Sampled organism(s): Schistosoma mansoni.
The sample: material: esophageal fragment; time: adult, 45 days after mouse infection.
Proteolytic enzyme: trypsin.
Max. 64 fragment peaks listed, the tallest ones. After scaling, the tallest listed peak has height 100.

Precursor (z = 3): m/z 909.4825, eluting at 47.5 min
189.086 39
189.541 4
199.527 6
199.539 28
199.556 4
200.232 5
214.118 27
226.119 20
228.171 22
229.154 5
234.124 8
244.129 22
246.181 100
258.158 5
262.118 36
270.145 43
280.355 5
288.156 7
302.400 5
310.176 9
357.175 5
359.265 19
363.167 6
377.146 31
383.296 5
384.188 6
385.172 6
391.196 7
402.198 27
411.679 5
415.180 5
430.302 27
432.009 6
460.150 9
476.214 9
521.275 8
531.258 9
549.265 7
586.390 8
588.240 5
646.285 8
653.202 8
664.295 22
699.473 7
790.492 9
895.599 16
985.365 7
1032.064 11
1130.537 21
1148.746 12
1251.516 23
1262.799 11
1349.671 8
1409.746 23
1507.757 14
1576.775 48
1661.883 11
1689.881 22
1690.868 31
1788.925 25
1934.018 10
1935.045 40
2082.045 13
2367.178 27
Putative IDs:
#1 TSVNFDKPSC(cam)DVNNPRPVIGVAIVK, very high, 99%
Modified residues: carbamidomethylation on C10; Elemental formula: C119H196N34O37S; Theoretical neutral mass: 2725.4221 Da; Error: +1.3 ppm; Intensity explained: 61%; Order not fixed by the main ion series: T1-S2, P8-D11, V12-N13, P15-R16, P17-V18, G20-V21, V24-K25
Peak labels: 246.181 y2, 359.265 y3, 430.302 y4, 586.390 y6, 699.473 y7, 895.599 y9, 1148.746 y11, 1262.799 y12, 1935.045 y18, 1032.064 y19^2+, 189.086 b2, 288.156 b3, 402.198 b4, 549.265 b5, 664.295 b6, 1251.516 b11, 228.171 y2-H2O, 229.154 y2-NH3, 270.145 b3-H2O, 384.188 b4-H2O, 385.172 b4-NH3, 531.258 b5-H2O, 646.285 b6-H2O, 521.275 a5, 214.118 int. VN, 234.124 int. NF-CO, 244.129 int. DK, 262.118 int. NF, 377.146 int. NFD, 391.196 int. FDK, 460.150 int. PSC(cam)D, 476.214 int. VNFD